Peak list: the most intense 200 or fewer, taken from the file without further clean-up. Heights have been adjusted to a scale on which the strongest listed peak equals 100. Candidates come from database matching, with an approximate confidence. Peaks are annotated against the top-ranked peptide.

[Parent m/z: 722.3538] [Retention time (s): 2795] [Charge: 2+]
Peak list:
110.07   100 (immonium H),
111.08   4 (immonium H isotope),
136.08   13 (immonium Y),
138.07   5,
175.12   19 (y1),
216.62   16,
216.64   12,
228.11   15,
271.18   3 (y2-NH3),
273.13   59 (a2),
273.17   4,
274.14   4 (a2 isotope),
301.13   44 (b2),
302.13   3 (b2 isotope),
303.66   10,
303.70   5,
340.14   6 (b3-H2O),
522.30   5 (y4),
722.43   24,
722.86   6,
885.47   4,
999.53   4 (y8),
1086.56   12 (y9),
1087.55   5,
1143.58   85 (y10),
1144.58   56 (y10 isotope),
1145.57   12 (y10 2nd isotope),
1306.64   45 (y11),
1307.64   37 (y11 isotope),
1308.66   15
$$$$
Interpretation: HYGSNYSIAYLR (confident, 99%)
Monoisotopic mass: 1442.6943 Da | Intensity explained: 81% | Precursor neutral mass: 1442.693 Da | Residues the ladder does not order: N5-I8, A9-L11

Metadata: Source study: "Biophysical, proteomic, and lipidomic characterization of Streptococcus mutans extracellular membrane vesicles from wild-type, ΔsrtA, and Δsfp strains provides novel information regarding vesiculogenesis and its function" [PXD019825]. The sample under study is from Streptococcus mutans serotype C. Experimental condition: material: cytoplasmic membrane; medium: Terleckyj defined medium; genotype: wild type. The enzyme used for digestion was trypsin. For these measurements the instrument was Q Exactive HF.